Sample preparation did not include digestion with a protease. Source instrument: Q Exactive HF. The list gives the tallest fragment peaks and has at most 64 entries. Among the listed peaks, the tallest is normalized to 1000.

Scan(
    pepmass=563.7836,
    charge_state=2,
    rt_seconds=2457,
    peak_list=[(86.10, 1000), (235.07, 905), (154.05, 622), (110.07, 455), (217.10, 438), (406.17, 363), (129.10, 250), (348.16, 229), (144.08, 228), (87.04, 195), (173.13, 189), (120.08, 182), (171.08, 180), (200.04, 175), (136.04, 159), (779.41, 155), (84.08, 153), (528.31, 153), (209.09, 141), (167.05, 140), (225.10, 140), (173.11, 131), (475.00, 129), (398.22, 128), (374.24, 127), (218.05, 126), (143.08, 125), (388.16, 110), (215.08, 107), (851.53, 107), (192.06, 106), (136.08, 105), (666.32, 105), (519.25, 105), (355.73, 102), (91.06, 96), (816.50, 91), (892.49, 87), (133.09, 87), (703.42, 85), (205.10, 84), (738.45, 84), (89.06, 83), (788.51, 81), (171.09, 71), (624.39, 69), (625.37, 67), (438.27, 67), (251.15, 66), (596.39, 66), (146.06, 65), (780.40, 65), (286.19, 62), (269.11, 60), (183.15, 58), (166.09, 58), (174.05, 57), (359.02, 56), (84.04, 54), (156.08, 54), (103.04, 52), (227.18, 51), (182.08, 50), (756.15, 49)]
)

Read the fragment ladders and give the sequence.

Precursor record: m/z 563.7836 | charge 2+ | neutral mass 1125.553 Da.

For the y series, read from the C-terminus and start from water plus a proton (19.018):
y1 182.08: +163.06 = Y
y2 269.11: +87.03 = S
y3 406.17: +137.06 = H
y4 519.25: +113.08 = L/I
y5 666.32: +147.07 = F
y6 779.41: +113.09 = L/I
y7 892.49: +113.08 = L/I
From the last y ion to the whole peptide (MH+): 234.07 = a gap (could be M(+15.99) + S, in either order)

b ions: N-terminus first, starting mass one proton (1.007):
b2 235.07: +234.06 = a gap (could be C + M, or M(+15.99) + S, in either order)
b3 348.16: +113.09 = L/I

Combined: [234.06 Da]LLFLHSY. These steps give only the mass of each gap. L = Leu or Ile.

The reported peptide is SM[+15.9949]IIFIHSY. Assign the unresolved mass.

234.06 Da is SM[+15.9949], whose residues add up to 234.067.
The peptide's calculated mass is 1125.553 Da.

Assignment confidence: firm
Annotation: 86.10 -> L/I immonium | 235.07 -> b(2)+ | 110.07 -> H immonium | 406.17 -> y(3)+ | 348.16 -> b(3)+ | 120.08 -> F immonium | 171.08 -> b(2)-CH4SO+ | 779.41 -> y(6)+ | 398.22 -> internal FIH | 374.24 -> internal IIF | 388.16 -> y(3)-H2O+ | 136.08 -> Y immonium | 666.32 -> y(5)+ | 519.25 -> y(4)+ | 892.49 -> y(7)+ | 269.11 -> y(2)+ | 182.08 -> y(1)+